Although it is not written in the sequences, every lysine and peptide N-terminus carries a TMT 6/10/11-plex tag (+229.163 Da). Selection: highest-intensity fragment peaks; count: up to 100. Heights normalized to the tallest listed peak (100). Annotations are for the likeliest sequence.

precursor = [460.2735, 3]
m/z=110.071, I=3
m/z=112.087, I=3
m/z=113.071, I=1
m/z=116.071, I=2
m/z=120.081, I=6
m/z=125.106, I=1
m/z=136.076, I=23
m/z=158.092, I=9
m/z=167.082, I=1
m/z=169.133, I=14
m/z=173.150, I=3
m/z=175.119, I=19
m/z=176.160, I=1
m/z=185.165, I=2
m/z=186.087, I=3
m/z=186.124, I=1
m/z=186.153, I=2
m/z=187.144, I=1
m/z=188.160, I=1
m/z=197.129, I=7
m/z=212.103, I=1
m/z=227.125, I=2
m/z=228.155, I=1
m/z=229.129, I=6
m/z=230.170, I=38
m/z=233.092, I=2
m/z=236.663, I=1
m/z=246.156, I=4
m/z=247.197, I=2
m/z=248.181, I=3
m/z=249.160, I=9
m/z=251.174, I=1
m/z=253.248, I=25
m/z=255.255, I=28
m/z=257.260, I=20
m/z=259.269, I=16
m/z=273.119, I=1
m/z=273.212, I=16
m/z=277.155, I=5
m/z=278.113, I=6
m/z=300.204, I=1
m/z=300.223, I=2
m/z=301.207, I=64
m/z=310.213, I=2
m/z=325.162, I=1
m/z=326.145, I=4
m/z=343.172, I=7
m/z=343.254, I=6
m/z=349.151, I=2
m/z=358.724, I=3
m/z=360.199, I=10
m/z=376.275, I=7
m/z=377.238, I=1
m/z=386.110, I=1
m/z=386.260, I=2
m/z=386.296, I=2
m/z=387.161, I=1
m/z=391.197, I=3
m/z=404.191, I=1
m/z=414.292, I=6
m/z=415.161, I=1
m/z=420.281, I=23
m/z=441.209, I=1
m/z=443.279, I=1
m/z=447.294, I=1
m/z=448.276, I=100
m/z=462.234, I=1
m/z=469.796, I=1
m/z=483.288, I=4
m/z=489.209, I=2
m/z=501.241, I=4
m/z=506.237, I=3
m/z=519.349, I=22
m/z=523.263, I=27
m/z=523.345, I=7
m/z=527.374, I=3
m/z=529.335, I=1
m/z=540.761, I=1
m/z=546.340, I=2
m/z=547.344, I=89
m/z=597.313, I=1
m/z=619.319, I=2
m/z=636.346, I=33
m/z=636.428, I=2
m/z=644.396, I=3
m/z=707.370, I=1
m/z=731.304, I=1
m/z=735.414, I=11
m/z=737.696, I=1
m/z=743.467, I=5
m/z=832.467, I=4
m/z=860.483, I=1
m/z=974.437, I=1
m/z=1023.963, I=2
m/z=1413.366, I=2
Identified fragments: y1 at 175.119, y2 at 246.156, y3 at 360.199, y4 at 523.263, y5 at 636.346, y6 at 735.414, y7 at 832.467, b1 at 301.207, b2 at 448.276, b3 at 547.344, b4 at 644.396, b5 at 743.467, y1-NH3 at 158.092, y2-NH3 at 229.129, y3-NH3 at 343.172, y4-NH3 at 506.237, y5-NH3 at 619.319, b3-H2O at 529.335, a1 at 273.212, a2 at 420.281, a3 at 519.349, int. VP-CO at 169.133, int. NA at 186.087, int. VP at 197.129, int. LY-CO at 249.160, int. LY at 277.155, int. YN at 278.113, int. PVL at 310.213, int. YNA at 349.151, int. LYN at 391.197, int. LYNA at 462.234, immonium R-NH3 at 112.087, immonium F at 120.081, immonium Y at 136.076, cleaved tag at 230.170
Possible sequences:
1. AFVPVLYNAR, probability 99%
Mods: only the fixed ones
Monoisotopic mass: 1377.7972 Da
Error: +1.1 ppm
Matched intensity: 74%
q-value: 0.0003
Species: Pisum sativum
Neutral mass: 1377.799 Da
Residues whose order the peaks leave open: none

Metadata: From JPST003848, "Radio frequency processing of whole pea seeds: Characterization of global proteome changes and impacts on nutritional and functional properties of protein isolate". The sample analysed here came from Lathyrus oleraceus subsp. oleraceus. Sample details: material: seed protein isolate. The digest was prepared with trypsin. The instrument used was Q Exactive.